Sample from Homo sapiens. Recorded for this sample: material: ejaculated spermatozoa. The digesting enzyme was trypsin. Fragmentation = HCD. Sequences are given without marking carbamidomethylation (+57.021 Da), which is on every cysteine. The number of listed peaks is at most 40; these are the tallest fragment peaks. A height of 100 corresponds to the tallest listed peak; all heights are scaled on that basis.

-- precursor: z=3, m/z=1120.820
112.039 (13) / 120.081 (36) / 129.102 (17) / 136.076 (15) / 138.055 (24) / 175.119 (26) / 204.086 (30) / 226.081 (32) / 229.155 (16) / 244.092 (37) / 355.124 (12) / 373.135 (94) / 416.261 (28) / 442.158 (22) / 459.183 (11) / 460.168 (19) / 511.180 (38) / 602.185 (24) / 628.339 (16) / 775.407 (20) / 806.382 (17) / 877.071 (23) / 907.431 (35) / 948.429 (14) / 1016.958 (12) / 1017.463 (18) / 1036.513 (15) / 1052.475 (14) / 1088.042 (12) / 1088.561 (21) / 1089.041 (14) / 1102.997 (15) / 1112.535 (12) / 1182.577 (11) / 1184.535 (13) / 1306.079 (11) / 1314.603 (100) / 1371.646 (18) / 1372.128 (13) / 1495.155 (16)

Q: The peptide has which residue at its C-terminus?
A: Arginine, written R.

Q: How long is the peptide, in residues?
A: 29 residues long.

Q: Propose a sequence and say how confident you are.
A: [Acetyl]-SNESCLPYYTAHSYSSMSAFKTSMGDLQR
Chance of being right: 0.99

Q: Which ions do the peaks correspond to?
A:
y(1): 175.119
y(3): 416.261
y(7): 806.382
y(8): 907.431
y(10): 1182.577
y(17)++: 948.429
y(18)++: 1016.958
y(19)++: 1052.475
y(20)++: 1102.997
y(21)++: 1184.535
y(23)++: 1314.603
b(2): 244.092
b(3): 373.135
b(4): 460.168
y(23)-NH3++: 1306.079
b(2)-H2O: 226.081
b(3)-H2O: 355.124
b(4)-H2O: 442.158
b(5)-H2O: 602.185
immonium F: 120.081
immonium Y: 136.076
y(18)++ M+1: 1017.463

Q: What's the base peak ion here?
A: The ion y(23)++ accounts for m/z 1314.603: the last 23 residues (PYYTAHSYSSMSAFKTSMGDLQR), charge 2+.

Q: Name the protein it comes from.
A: Golgi-associated RAB2 interactor protein 3 (GARIN3, Q8TC56), residues 2 to 30.

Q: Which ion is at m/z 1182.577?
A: It is y(10) at m/z 1182.577: the last 10 residues (FKTSMGDLQR), charge 1+.